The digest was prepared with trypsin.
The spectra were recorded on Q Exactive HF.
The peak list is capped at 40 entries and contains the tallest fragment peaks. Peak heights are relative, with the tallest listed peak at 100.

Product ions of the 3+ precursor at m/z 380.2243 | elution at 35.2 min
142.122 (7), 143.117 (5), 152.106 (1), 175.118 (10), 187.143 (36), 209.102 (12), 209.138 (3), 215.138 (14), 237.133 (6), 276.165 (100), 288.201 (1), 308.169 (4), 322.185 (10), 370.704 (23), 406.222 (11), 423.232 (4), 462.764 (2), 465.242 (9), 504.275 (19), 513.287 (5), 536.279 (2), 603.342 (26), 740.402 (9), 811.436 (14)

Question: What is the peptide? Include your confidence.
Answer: LTIAHVIDTR - 99%

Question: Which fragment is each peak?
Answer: 175.118 (y1), 187.143 (a2), 209.102 (int(AH)), 209.138 (int(HV-CO)), 215.138 (b2), 237.133 (int(HV)), 276.165 (y2), 308.169 (int(AHV)), 322.185 (int(IAH)), 370.704 (y6++), 406.222 (y7++), 423.232 (int(TIAH)), 462.764 (y8++), 465.242 (int(HVID)), 504.275 (y4), 513.287 (y9++), 603.342 (y5), 740.402 (y6), 811.436 (y7)

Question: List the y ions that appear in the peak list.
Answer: y1, y2, y4, y5, y6, y7, y8 and y9.

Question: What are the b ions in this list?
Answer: b2.

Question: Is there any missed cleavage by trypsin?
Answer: Missed sites: 0.